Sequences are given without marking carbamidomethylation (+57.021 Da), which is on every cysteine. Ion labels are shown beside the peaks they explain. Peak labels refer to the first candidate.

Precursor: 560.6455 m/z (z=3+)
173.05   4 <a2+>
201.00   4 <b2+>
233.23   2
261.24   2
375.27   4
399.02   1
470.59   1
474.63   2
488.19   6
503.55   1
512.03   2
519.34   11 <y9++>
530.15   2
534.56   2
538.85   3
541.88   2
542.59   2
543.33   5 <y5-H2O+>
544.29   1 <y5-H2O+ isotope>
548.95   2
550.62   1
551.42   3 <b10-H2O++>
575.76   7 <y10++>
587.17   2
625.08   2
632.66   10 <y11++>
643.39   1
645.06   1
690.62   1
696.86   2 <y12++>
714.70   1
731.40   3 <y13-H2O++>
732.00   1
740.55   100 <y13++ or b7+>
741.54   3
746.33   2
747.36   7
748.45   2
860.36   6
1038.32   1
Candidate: SISELIPHEIATIEK - near certain
Mods: none
Molecular formula: C75H126N18O25
Calculated mass: 1678.9142 Da
Share of listed intensity explained: 69%
Bonds covered: 5 of 14
Protein match: Clathrin light chain 1 (Os04g0679100, Q7XKE9)
Protein positions: 188-202
Precursor neutral mass: 1678.915 Da

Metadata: Sample source (organism): Oryza sativa. Enzyme used for proteolysis: trypsin. Instrument for these spectra: LTQ Orbitrap. The fragment scans are low resolution (about ±0.5 m/z).